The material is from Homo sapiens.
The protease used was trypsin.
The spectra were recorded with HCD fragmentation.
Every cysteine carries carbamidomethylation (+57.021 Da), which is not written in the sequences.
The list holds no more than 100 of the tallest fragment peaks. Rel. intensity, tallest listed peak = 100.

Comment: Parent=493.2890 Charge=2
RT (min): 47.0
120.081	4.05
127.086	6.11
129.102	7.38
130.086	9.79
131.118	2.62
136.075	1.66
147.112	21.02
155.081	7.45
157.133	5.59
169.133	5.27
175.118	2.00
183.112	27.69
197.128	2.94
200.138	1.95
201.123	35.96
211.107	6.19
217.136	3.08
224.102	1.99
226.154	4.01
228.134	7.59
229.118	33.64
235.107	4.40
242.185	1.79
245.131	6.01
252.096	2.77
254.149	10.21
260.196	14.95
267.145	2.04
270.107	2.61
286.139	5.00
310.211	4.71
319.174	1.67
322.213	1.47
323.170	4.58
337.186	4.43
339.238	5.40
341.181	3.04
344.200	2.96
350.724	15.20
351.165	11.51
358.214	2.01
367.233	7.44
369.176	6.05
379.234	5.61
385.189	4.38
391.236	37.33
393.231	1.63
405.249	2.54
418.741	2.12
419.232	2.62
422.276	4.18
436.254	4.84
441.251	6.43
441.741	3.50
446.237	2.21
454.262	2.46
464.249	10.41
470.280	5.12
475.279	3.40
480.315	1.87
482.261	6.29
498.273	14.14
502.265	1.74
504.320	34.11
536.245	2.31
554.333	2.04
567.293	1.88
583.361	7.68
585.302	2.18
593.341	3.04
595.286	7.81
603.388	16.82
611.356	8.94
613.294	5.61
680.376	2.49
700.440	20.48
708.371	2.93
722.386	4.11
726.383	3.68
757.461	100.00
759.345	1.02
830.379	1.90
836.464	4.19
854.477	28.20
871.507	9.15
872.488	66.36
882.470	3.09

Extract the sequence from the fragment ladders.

The precursor at m/z 493.2890, charge 2+, has a neutral mass of 984.563 Da.

From a start of water plus a proton (19.018), the y ions read from the C-terminal end:
y1 147.112: +128.094 = K
y2 260.196: +113.084 = L/I
y3 391.236: +131.040 = M
y4 504.320: +113.084 = L/I
y5 603.388: +99.068 = V
y6 700.440: +97.052 = P
y7 757.461: +57.021 = G
y8 872.488: +115.027 = maybe D
Between the last y ion and the whole peptide (MH+): 113.08 = L/I

The b ladder begins at 1.007 (a proton) and is read from the N-terminus:
b2 229.118: +228.111 = a mass that would fit D + L/I, or E + V, or M + P
b3 286.139: +57.021 = G
b5 482.261: +196.122 = a mass that would fit P + V
b7 726.383: +244.122 = a mass that would fit F + P, or L/I + M
Whole peptide (MH+, less water) minus the last b ion: 241.18 = a mass that would fit K + L/I

Together the steps give L[115.027]GPVLMLK, with each open stretch written as its mass. I and L are not distinguished.

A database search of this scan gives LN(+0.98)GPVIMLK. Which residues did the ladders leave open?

115.027 Da is N(+0.98), whose residues add up to 115.027.
The peptide's calculated mass is 984.568 Da.

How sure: 99%
Fragment matches: 757.46 y7+ | 872.49 y8+ | 391.24 y3+ | 201.12 a2+ | 504.32 y4+ | 229.12 b2+ | 147.11 y1+ | 700.44 y6+ | 603.39 y5+ | 350.72 y6++ | 260.20 y2+ | 464.25 b5-H2O+ | 254.15 internal-GPV | 130.09 y1-NH3+ | 155.08 internal-GP | 367.23 internal-GPVI | 129.10 y1-H2O+ | 441.25 internal-PVIM | 482.26 b5+ | 211.11 b2-H2O+ | 127.09 internal-GP-CO | 369.18 internal-N(+0.98)GPV | 245.13 internal-IM | 379.23 y7++ | 169.13 internal-PV-CO | 286.14 b3+ | 310.21 internal-PVI | 726.38 b7+ | 217.14 internal-IM-CO | 344.20 internal-VIM | 197.13 internal-PV | 708.37 b7-H2O+ | 270.11 internal-N(+0.98)GP | 454.26 a5+ | 554.33 internal-PVIML | 358.21 internal-IML | 242.19 y2-H2O+